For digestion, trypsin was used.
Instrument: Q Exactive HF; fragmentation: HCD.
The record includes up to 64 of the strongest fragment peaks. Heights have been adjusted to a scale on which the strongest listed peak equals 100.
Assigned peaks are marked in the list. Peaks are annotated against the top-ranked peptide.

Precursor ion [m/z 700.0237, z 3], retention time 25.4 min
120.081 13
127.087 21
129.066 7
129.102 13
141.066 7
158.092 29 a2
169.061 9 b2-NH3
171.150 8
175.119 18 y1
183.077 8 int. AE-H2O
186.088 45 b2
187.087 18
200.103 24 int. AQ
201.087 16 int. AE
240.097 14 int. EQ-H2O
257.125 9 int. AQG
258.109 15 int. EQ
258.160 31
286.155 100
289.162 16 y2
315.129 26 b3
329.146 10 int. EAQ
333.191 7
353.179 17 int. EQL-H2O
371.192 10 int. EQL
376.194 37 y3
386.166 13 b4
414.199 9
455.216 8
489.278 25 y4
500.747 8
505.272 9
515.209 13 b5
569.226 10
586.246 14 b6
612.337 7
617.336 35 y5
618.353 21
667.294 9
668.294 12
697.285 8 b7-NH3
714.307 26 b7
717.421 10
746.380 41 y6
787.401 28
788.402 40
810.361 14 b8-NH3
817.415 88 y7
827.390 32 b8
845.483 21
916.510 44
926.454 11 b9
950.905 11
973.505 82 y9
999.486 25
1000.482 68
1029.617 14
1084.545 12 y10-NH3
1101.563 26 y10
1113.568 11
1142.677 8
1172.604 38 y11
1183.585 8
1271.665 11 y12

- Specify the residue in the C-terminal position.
  Residue: arginine (R).

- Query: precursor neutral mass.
  Using (m/z − 1.00728) × 3, the mass is 2097.049 Da.

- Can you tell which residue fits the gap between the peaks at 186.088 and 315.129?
  Gap 129.041: glutamate (E), residue mass 129.043.

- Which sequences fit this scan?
  NAEAEAQLVAQGVAEQLSNR, probability 99%

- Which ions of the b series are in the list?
  b2, b3, b4, b5, b6, b7, b8 and b9.

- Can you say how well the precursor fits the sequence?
  The computed m/z is 700.0223; the error is therefore +2.0 ppm.

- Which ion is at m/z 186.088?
  m/z 186.088 = b2; the first 2 residues (NA), charge 1+.